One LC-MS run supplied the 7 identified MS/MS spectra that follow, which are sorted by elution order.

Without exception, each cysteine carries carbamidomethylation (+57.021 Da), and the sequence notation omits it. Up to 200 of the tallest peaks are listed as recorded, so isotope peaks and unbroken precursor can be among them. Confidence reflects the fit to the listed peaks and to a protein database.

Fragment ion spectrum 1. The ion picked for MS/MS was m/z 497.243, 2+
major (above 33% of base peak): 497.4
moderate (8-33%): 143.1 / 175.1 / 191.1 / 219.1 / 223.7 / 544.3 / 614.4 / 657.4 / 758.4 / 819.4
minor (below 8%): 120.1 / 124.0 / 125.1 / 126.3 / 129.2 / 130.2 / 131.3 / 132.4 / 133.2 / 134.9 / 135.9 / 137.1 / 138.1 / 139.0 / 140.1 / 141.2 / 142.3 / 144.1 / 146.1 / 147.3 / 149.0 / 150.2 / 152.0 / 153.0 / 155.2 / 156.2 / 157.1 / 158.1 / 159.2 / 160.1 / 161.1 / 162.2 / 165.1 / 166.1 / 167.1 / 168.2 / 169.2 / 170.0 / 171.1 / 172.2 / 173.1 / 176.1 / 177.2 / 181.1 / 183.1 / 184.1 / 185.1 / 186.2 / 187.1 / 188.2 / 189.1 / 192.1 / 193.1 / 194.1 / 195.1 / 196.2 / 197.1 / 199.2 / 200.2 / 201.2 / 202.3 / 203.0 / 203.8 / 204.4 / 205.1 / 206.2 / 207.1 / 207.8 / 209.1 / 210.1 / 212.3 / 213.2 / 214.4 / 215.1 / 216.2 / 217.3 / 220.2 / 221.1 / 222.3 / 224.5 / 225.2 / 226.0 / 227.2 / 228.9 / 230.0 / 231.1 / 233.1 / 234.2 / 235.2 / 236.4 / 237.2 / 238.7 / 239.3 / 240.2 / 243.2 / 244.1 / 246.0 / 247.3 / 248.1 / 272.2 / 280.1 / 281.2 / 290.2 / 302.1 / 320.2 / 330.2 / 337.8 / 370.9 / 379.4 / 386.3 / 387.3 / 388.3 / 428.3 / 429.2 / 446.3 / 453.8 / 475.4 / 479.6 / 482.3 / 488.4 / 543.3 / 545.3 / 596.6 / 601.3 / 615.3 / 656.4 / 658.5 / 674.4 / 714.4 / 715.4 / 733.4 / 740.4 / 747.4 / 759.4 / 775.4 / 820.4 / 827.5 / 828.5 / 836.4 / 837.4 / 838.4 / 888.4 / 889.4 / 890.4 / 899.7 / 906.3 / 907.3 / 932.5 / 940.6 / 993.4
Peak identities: [(157.1, "y1-H2O"), (158.1, "y1-NH3"), (175.1, "y1"), (191.1, "a2"), (219.1, "b2"), (290.2, "y2"), (302.1, "b3-H2O"), (320.2, "b3"), (337.8, "y5++"), (379.4, "y6-H2O++"), (388.3, "y6++"), (428.3, "y3-H2O"), (429.2, "y3-NH3"), (446.3, "y3"), (453.8, "y7++"), (488.4, "p-H2O++"), (543.3, "y4-H2O"), (544.3, "y4-NH3"), (545.3, "y4-NH3 isotope"), (656.4, "y5-H2O"), (657.4, "y5-NH3"), (658.5, "y5-NH3 isotope"), (674.4, "y5"), (758.4, "y6-NH3"), (759.4, "y6-NH3 isotope"), (775.4, "y6"), (819.4, "b7"), (820.4, "b7 isotope"), (889.4, "y7-NH3"), (890.4, "y7-NH3 isotope")]
ID: SMTLDRDR [0.99]
Intensity explained: 40%

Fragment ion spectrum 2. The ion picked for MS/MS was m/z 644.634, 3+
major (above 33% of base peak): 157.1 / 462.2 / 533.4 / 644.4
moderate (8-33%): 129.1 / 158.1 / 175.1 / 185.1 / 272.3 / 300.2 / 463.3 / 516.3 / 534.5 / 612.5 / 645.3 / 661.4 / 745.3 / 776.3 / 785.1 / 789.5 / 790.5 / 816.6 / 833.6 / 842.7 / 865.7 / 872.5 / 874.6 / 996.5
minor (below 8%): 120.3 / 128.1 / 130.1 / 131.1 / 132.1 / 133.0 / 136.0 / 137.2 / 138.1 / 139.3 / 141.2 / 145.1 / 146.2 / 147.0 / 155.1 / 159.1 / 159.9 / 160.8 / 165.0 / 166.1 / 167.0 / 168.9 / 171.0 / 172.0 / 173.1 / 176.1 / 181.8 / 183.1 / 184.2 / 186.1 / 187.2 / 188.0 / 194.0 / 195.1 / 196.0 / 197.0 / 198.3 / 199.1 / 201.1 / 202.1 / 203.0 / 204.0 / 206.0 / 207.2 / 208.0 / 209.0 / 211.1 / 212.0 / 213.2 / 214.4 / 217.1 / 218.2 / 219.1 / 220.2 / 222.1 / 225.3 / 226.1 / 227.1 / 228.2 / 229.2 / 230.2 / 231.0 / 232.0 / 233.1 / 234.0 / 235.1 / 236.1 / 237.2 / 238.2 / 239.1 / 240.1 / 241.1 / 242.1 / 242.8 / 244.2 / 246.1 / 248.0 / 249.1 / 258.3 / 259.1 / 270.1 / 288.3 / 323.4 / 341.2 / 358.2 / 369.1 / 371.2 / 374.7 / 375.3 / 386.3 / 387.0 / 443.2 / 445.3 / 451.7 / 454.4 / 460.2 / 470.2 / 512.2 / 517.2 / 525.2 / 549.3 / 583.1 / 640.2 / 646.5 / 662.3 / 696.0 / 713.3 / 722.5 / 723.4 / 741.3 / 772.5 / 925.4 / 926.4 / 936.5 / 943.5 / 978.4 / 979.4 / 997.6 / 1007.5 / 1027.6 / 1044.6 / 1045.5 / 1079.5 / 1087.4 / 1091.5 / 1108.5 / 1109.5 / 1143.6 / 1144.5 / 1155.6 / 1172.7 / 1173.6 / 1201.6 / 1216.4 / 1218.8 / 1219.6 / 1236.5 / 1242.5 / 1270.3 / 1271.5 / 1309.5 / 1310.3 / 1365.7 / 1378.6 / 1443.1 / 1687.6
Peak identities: [(157.1, "a2 or y1-H2O"), (175.1, "y1"), (185.1, "b2"), (272.3, "a3"), (288.3, "y2"), (300.2, "b3"), (358.2, "y3-NH3"), (375.3, "y3"), (462.2, "y4"), (516.3, "y5-NH3"), (533.4, "y5"), (534.5, "y5 isotope"), (661.4, "y6"), (662.3, "y6 isotope"), (745.3, "y13++"), (789.5, "y7"), (790.5, "y7 isotope"), (816.6, "y15++"), (865.7, "y16-H2O++"), (874.6, "y16++"), (925.4, "b9"), (926.4, "b9 isotope"), (936.5, "y8"), (996.5, "b10"), (997.6, "b10 isotope"), (1007.5, "y9"), (1108.5, "y10"), (1109.5, "y10 isotope"), (1143.6, "b11"), (1144.5, "b11 isotope")]
ID: ALDSGDHQTAM(ox)QQASSIR [0.99]
Intensity explained: 44%

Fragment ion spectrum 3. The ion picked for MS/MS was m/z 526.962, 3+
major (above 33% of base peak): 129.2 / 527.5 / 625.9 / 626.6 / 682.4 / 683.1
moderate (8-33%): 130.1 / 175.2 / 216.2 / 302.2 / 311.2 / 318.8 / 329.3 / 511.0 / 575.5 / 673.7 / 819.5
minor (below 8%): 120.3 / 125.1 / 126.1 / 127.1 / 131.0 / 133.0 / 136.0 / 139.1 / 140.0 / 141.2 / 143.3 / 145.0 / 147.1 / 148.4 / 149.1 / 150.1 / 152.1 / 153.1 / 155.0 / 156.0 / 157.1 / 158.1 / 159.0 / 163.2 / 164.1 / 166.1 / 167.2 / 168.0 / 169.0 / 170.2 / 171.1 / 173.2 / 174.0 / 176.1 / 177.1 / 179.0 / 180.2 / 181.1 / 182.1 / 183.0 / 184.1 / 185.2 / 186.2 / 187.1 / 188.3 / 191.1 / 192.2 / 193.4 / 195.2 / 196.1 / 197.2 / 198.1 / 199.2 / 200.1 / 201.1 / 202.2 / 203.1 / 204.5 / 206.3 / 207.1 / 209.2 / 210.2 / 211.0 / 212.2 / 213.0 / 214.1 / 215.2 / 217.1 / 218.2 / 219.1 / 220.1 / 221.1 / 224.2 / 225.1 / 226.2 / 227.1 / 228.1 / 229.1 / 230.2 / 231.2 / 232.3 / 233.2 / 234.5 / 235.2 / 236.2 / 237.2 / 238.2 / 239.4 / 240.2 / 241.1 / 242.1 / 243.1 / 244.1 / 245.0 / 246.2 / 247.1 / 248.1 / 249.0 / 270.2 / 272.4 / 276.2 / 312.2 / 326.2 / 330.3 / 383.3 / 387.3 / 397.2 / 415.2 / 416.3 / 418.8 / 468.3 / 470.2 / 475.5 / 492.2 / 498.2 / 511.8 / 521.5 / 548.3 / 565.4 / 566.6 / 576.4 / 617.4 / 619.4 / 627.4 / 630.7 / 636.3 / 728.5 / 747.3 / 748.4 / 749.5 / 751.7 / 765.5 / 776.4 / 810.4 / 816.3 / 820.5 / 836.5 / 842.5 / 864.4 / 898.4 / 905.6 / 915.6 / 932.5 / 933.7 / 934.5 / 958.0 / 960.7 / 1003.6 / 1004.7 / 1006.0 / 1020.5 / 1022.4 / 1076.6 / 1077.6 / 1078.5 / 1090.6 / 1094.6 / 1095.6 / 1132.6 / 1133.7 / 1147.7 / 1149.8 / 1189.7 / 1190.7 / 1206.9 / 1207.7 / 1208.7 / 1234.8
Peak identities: [(175.2, "y1"), (216.2, "b2"), (311.2, "b3-H2O"), (318.8, "y5++"), (329.3, "b3"), (418.8, "y7++"), (468.3, "y3"), (475.5, "y8++"), (511.0, "y9++"), (565.4, "y4"), (575.5, "y10++"), (619.4, "y5-NH3"), (625.9, "y11++"), (636.3, "y5"), (673.7, "y12-H2O++"), (682.4, "y12++"), (748.4, "y6-NH3"), (749.5, "y6-NH3 isotope"), (819.5, "y7-NH3"), (820.5, "y7-NH3 isotope"), (836.5, "y7")]
ID: SKLTEALAEAPHRR [0.99]
Intensity explained: 38%

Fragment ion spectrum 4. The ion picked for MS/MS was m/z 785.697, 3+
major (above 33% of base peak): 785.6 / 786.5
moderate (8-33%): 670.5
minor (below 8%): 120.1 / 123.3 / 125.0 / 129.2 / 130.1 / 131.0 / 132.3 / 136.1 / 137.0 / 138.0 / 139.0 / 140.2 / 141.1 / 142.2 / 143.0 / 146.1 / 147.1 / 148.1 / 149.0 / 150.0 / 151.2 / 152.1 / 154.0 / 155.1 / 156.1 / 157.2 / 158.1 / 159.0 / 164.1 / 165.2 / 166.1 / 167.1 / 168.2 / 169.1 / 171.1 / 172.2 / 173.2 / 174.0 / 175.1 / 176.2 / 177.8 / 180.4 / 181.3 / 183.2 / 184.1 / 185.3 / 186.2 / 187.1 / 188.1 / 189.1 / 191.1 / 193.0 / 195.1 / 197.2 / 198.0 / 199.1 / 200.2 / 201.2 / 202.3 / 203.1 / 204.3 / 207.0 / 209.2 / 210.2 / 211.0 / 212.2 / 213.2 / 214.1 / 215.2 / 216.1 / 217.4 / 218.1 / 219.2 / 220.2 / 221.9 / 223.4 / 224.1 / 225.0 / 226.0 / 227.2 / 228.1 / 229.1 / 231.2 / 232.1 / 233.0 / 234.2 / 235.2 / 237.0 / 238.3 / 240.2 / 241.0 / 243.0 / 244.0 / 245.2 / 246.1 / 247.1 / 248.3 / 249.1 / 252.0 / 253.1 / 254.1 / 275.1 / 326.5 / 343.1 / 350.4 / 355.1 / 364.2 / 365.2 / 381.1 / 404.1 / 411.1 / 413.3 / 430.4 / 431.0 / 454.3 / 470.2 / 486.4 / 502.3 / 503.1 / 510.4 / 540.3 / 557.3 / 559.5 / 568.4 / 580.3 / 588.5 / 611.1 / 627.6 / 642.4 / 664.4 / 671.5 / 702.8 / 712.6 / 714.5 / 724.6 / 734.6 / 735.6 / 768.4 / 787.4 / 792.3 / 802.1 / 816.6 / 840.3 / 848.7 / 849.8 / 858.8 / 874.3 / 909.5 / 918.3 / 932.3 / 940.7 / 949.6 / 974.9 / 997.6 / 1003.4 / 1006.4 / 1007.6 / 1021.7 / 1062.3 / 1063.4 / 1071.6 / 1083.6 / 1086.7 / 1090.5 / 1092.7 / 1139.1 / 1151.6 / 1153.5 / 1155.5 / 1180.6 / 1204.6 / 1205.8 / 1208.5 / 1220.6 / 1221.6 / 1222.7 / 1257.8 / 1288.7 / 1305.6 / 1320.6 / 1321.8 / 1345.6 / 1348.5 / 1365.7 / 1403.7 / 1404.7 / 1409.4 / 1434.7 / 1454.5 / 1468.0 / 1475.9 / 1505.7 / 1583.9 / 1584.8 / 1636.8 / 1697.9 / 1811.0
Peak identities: [(120.1, "imm. F"), (129.2, "y1-H2O"), (147.1, "y1"), (187.1, "a2"), (197.2, "b2-H2O"), (215.2, "b2"), (275.1, "y2"), (404.1, "y3-H2O"), (502.3, "y8++"), (712.6, "b13++"), (714.5, "y18+++"), (734.6, "y12++"), (792.3, "y13++"), (848.7, "y14++"), (932.3, "y7"), (949.6, "y16++"), (1003.4, "y8"), (1006.4, "y17++"), (1320.6, "y11"), (1321.8, "y11 isotope")]
ID: LTENSDLDFTTDARPEQM(ox)QK [0.99]
Intensity explained: 14%

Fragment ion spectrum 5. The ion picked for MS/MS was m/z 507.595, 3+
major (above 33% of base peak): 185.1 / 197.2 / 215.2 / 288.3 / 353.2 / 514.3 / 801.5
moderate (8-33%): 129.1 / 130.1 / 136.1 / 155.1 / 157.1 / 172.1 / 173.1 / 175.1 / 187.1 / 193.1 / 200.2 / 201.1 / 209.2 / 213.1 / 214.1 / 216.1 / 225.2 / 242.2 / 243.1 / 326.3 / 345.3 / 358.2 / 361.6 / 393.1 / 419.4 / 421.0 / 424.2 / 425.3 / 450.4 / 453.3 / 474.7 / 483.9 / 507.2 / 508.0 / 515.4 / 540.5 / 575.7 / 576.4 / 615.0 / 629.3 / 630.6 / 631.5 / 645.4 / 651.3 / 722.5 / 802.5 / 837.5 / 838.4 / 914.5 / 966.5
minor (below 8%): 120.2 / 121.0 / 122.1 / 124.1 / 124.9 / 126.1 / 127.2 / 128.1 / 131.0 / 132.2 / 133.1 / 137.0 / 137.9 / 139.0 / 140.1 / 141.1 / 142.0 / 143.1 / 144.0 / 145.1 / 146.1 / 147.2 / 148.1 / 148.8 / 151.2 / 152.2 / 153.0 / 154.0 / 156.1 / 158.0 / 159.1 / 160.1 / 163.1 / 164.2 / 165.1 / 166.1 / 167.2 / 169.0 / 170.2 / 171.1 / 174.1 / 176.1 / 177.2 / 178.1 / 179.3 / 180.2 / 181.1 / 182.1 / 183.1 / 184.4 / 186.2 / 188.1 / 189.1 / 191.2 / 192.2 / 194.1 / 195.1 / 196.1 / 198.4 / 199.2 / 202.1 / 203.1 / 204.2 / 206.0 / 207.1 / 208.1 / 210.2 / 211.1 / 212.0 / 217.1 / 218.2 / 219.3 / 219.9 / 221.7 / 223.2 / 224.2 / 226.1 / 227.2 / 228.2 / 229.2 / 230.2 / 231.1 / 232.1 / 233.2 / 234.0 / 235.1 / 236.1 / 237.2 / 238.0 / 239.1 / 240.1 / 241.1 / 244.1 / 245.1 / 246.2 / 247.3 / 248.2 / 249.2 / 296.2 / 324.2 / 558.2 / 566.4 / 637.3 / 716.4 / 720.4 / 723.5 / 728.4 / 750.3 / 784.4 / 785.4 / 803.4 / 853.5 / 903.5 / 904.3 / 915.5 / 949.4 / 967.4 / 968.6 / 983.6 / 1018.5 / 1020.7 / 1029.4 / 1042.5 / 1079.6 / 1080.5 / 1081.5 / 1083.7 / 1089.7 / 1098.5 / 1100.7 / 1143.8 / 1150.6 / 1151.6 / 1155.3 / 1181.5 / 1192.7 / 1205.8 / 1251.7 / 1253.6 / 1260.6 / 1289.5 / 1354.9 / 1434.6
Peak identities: [(157.1, "y1-H2O"), (175.1, "y1"), (209.2, "y3++"), (215.2, "a2"), (225.2, "b2-H2O"), (243.1, "b2"), (288.3, "y2"), (326.3, "y5++"), (361.6, "y6++"), (419.4, "y7++"), (424.2, "b4-H2O"), (425.3, "b4-NH3"), (474.7, "y8-H2O++"), (483.9, "y8++"), (514.3, "y4"), (515.4, "y4 isotope"), (540.5, "y9++"), (575.7, "y10++"), (651.3, "y5"), (722.5, "y6"), (723.5, "y6 isotope"), (837.5, "y7"), (838.4, "y7 isotope"), (853.5, "b8-NH3"), (966.5, "y8"), (967.4, "y8 isotope"), (1079.6, "y9"), (1080.5, "y9 isotope"), (1150.6, "y10"), (1151.6, "y10 isotope")]
ID: ELQALEDAHPELR [0.99]
Intensity explained: 39%

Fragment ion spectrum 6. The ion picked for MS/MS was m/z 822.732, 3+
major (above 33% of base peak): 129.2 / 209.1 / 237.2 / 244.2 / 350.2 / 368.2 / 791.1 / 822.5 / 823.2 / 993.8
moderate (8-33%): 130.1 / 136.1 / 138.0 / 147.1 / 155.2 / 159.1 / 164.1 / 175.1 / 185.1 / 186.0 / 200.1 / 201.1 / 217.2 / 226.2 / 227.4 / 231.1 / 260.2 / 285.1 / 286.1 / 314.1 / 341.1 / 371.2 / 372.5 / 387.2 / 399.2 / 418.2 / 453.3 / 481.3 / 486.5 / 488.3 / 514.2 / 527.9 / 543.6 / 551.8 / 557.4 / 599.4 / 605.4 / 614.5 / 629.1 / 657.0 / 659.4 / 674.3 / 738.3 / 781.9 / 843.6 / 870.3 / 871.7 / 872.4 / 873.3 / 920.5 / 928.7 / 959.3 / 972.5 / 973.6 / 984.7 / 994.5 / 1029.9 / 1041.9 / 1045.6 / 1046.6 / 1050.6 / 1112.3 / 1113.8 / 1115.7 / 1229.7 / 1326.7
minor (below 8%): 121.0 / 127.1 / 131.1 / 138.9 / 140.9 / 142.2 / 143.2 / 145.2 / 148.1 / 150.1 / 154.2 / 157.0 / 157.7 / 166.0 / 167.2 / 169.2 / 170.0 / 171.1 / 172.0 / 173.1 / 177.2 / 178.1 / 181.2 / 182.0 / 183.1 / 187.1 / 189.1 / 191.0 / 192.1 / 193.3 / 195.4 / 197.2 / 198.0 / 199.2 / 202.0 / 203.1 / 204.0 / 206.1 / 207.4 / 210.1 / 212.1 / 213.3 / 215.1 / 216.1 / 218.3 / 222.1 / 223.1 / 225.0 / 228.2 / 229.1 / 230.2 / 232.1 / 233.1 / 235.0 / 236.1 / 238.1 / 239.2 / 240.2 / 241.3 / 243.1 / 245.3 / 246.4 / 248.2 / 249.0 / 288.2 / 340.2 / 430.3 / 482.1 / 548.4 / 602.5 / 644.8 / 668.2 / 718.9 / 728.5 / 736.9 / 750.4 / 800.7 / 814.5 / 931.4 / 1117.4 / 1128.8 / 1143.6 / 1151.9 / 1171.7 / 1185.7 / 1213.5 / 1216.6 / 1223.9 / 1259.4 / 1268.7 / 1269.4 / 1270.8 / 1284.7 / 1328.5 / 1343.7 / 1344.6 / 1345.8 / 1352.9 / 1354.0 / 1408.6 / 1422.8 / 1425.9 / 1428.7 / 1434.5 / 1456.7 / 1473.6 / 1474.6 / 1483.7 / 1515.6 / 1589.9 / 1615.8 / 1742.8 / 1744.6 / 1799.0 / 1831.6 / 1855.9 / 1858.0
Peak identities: [(129.2, "y1-H2O"), (147.1, "y1"), (209.1, "a2"), (226.2, "y2-H2O"), (237.2, "b2"), (244.2, "y2"), (340.2, "a3"), (350.2, "b3-H2O"), (368.2, "b3"), (453.3, "a4"), (481.3, "b4"), (482.1, "b4 isotope"), (557.4, "y9++"), (736.9, "y12++"), (993.8, "y17++"), (994.5, "b9"), (1112.3, "b19++"), (1115.7, "y19++"), (1326.7, "y11-NH3"), (1343.7, "y11"), (1344.6, "y11 isotope")]
ID: HVMIPGMIDEDDDRPIEMKPK [0.90]
Intensity explained: 37%

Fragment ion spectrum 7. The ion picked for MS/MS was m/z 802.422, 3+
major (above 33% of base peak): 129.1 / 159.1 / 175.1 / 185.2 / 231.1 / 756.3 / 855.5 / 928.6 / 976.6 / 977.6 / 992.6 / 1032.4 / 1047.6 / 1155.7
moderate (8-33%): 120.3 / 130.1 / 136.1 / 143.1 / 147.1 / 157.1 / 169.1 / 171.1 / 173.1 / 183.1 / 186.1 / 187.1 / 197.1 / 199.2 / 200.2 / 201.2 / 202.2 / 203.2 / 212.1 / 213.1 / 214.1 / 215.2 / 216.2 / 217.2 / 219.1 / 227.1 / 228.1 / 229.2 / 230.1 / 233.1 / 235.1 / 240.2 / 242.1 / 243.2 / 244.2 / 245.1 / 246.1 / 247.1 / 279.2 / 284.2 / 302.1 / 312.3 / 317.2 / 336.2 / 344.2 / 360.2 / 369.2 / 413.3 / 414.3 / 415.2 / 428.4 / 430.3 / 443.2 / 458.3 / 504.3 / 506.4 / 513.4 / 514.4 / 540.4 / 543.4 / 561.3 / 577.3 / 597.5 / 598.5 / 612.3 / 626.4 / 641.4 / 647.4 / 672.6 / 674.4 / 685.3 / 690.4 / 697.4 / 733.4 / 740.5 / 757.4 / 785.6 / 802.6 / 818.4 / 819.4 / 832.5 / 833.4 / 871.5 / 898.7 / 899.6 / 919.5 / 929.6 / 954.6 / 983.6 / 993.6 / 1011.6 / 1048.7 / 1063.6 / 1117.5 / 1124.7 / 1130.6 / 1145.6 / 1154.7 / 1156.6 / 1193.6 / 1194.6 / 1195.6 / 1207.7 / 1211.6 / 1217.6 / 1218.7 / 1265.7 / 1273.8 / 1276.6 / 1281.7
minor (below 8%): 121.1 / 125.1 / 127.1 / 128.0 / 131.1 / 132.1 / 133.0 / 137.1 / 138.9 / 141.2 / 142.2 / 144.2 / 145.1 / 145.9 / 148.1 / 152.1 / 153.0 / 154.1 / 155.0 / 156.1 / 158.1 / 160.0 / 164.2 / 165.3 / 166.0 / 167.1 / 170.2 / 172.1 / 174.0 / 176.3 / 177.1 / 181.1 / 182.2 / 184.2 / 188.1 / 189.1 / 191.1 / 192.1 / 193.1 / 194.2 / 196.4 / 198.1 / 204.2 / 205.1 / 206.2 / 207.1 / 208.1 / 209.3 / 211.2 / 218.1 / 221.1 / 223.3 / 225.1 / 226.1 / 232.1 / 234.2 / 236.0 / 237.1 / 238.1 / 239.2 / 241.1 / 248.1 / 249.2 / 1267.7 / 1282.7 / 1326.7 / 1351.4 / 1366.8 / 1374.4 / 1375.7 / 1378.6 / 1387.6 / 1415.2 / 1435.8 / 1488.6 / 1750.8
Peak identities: [(159.1, "y3++"), (175.1, "y1"), (187.1, "a2"), (197.1, "b2-H2O"), (229.2, "y2-NH3"), (246.1, "y2"), (317.2, "y3"), (413.3, "y4-NH3"), (428.4, "b9++"), (430.3, "y4"), (506.4, "b11++"), (513.4, "a5"), (543.4, "y5-H2O"), (561.3, "y5"), (641.4, "y13++"), (674.4, "y6"), (685.3, "b7"), (756.3, "b8"), (832.5, "y8"), (855.5, "b9"), (919.5, "y9"), (954.6, "b10"), (976.6, "y10"), (977.6, "y10 isotope"), (983.6, "y21++ or a11"), (1011.6, "b11"), (1032.4, "y22++"), (1047.6, "y11"), (1048.7, "y11 isotope"), (1124.7, "b12"), (1145.6, "y24++"), (1211.6, "b13"), (1281.7, "y13"), (1282.7, "y13 isotope")]
ID: DVKPTGSAVVGLSM(ox)AGSSALMLAAR [0.99]
Intensity explained: 29%

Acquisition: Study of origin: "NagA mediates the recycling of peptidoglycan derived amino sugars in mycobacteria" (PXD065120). The specimen is from Mycolicibacterium smegmatis. Proteins were digested with trypsin. Mass spectrometer used: Orbitrap Fusion. Fragment m/z values are accurate only to about 0.5.